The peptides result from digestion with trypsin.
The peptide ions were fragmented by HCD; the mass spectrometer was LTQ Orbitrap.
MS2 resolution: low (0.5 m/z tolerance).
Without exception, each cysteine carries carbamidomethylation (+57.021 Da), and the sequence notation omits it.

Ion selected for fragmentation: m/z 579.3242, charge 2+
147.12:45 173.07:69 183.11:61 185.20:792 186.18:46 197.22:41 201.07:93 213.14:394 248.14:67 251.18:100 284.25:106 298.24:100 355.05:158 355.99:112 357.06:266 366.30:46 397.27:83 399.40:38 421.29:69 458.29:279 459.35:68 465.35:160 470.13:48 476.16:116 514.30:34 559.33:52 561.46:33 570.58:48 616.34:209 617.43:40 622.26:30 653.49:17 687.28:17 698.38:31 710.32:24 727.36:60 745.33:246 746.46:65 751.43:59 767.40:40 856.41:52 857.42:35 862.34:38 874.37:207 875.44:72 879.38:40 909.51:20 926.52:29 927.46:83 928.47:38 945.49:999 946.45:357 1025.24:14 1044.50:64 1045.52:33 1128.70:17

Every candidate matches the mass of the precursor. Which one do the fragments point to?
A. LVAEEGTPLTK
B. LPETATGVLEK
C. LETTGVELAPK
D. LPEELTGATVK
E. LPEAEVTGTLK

Candidate A, LVAEEGTPLTK.

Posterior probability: 99%
Labelled peaks:
  147.12 y1
  248.14 y2
  458.29 y4
  559.33 y5
  616.34 y6
  745.33 y7
  874.37 y8
  945.49 y9
  1044.50 y10
  213.14 b2
  284.25 b3
  727.36 y7-H2O
  856.41 y8-H2O
  927.46 y9-H2O
  185.20 a2
  459.35 y4 iso1
  617.43 y6 iso1
  746.46 y7 iso1
  875.44 y8 iso1
  946.45 y9 iso1
  1045.52 y10 iso1